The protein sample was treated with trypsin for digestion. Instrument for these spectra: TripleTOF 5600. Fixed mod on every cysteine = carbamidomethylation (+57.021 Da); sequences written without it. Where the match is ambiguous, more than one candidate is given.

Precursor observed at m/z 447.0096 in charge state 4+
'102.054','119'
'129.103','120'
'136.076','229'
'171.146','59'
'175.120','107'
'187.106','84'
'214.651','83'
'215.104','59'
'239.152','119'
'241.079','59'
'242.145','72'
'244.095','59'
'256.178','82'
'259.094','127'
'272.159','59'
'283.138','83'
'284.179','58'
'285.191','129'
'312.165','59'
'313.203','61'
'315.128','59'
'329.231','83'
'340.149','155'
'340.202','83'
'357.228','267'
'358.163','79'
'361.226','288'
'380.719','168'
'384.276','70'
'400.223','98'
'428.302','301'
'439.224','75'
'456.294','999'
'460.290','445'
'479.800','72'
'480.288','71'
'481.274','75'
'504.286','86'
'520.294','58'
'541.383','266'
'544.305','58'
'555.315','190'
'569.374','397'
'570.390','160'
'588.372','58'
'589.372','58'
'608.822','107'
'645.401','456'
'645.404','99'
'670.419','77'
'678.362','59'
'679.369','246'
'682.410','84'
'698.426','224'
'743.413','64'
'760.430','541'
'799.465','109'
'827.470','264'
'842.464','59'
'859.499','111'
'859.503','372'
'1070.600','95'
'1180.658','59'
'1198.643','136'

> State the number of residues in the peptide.
A total of 16 residues.

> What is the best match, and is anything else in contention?
1) VRTVIEEVVDGKVVSR, probability 99%

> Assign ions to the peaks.
* 175.12 = y1
* 361.23 = y3
* 460.29 = y4
* 588.37 = y5
* 645.40 = y6
* 760.43 = y7
* 380.72 = y7++
* 859.50 = y8
* 544.31 = y10++
* 608.82 = y11++
* 256.18 = b2
* 357.23 = b3
* 456.29 = b4
* 569.37 = b5
* 285.19 = b5++
* 698.43 = b6
* 827.47 = b7
* 743.41 = y7-NH3
* 842.46 = y8-NH3
* 1070.60 = y10-NH3
* 1198.64 = y11-H2O
* 239.15 = b2-NH3
* 340.20 = b3-NH3
* 329.23 = a3
* 541.38 = a5
* 799.47 = a7
* 187.11 = internal VS
* 215.10 = internal VD
* 259.09 = internal EE
* 340.15 = internal EEV-H2O
* 358.16 = internal EEV
* 102.05 = immonium E

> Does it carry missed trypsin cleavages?
Number missed: 2, directly after R2 and K12.

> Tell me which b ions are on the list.
b2, b3, b4, b5, b6 and b7.

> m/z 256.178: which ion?
The peak at m/z 256.178 comes from b2, that is, the first 2 residues (VR), charge 1+.

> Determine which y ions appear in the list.
y1, y3, y4, y5, y6, y7, y8, y10 and y11.